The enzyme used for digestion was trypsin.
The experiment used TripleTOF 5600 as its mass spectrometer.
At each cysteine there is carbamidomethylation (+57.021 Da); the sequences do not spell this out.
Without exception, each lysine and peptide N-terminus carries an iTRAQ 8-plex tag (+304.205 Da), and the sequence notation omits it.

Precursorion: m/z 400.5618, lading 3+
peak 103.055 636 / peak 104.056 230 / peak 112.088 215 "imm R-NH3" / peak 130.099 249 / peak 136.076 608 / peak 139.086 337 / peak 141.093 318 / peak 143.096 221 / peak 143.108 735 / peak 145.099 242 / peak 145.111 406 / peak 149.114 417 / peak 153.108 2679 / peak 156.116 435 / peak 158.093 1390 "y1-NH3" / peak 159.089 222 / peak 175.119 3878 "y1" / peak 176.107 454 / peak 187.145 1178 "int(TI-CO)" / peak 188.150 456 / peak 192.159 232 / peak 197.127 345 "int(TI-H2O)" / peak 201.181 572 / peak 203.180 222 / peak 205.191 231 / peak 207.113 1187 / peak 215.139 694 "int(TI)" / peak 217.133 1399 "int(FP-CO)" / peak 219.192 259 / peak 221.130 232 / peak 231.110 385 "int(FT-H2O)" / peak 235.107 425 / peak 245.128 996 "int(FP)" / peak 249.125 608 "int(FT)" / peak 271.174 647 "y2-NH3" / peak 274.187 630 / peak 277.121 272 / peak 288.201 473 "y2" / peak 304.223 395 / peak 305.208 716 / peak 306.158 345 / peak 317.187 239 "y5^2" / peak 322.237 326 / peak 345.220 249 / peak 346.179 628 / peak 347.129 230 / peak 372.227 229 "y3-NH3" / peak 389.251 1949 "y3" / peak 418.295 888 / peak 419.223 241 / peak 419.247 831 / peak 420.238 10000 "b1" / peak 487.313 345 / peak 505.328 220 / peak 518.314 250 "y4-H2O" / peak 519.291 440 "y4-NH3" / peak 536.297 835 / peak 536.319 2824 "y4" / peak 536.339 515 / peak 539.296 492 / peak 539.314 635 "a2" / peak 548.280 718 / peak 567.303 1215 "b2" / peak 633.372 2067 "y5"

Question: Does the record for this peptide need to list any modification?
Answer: Modifications to report: none.

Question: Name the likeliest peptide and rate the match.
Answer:
  DFPFTIR (high)

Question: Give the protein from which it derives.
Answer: polyribonucleotide nucleotidyltransferase (PNPT1, A0ABI7VQZ0), residues 449 to 455.